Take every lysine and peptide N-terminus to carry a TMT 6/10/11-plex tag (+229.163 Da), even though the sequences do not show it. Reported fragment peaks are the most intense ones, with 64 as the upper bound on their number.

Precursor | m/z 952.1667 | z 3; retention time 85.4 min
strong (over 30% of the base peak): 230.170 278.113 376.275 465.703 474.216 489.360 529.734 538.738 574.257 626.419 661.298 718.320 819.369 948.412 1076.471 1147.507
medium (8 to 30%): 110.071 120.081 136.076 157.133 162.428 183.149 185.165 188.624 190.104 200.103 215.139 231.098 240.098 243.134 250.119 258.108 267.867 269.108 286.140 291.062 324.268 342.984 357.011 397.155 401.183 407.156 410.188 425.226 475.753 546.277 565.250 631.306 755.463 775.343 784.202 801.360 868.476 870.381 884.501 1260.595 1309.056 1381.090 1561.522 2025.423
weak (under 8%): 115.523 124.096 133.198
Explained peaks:
* 110.071 = immonium H
* 200.103 = int. QA
* 215.139 = int. EL-CO
* 230.170 = intact tag
* 231.098 = int. TE
* 240.098 = int. EQ-H2O
* 243.134 = int. EL
* 258.108 = int. EQ
* 376.275 = y1
* 489.360 = y2
* 546.277 = b3
* 626.419 = y3
* 661.298 = b4
* 718.320 = b5
* 755.463 = y4
* 801.360 = b6-H2O
* 819.369 = b6
* 884.501 = y5
* 948.412 = b7
* 1076.471 = b8
* 1147.507 = b9
* 1260.595 = b10
First choice: DSNDGTEQALVAELNALEEHLK (confidence 0.99)
Elemental formula: C116[13C]8H202N30[15N]2O44; Error: +0.7 ppm; Intensity explained: 52%; Backbone bonds with an ion: 13 of 21; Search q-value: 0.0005; Neutral mass: 2853.478 Da; Order taken from the database: D1-N3, V11-L17

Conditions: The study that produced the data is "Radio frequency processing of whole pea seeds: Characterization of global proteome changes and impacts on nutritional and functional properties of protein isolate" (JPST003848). Species: Lathyrus oleraceus subsp. oleraceus. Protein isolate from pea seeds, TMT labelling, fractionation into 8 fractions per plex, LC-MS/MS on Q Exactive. The sample: material: seed protein isolate. Enzyme: trypsin. The instrument was Q Exactive, and the fragmentation method was HCD.